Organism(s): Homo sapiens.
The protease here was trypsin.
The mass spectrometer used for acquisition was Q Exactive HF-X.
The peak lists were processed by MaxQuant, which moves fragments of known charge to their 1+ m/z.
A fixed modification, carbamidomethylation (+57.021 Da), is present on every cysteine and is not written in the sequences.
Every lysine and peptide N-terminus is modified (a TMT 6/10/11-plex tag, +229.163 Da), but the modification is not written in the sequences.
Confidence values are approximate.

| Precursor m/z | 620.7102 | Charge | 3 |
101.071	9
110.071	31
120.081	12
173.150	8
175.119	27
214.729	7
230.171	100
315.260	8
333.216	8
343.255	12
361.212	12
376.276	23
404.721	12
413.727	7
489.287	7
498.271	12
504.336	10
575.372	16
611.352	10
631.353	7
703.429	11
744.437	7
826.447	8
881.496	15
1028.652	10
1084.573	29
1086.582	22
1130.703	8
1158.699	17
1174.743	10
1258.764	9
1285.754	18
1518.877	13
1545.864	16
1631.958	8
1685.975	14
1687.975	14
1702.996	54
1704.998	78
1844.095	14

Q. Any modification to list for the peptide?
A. Nope.

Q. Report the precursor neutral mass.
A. First m/z − 1.00728, then × 3: 1859.109 Da.

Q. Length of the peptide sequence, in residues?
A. It contains 10 residues.

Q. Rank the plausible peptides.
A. LAKEQEQAQK, probability 0.99

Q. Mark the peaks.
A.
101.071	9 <Q immonium>
110.071	31 <unassigned>
120.081	12 <unassigned>
173.150	8 <unassigned>
175.119	27 <unassigned>
214.729	7 <unassigned>
230.171	100 <whole tag>
315.260	8 <a1>
333.216	8 <unassigned>
343.255	12 <b1>
361.212	12 <unassigned>
376.276	23 <y1>
404.721	12 <unassigned>
413.727	7 <unassigned>
489.287	7 <unassigned>
498.271	12 <unassigned>
504.336	10 <y2>
575.372	16 <y3>
611.352	10 <unassigned>
631.353	7 <unassigned>
703.429	11 <y4>
744.437	7 <unassigned>
826.447	8 <unassigned>
881.496	15 <unassigned>
1028.652	10 <b5>
1084.573	29 <unassigned>
1086.582	22 <unassigned>
1130.703	8 <unassigned>
1158.699	17 <unassigned>
1174.743	10 <unassigned>
1258.764	9 <unassigned>
1285.754	18 <b7>
1518.877	13 <unassigned>
1545.864	16 <unassigned>
1631.958	8 <unassigned>
1685.975	14 <unassigned>
1687.975	14 <unassigned>
1702.996	54 <unassigned>
1704.998	78 <unassigned>
1844.095	14 <unassigned>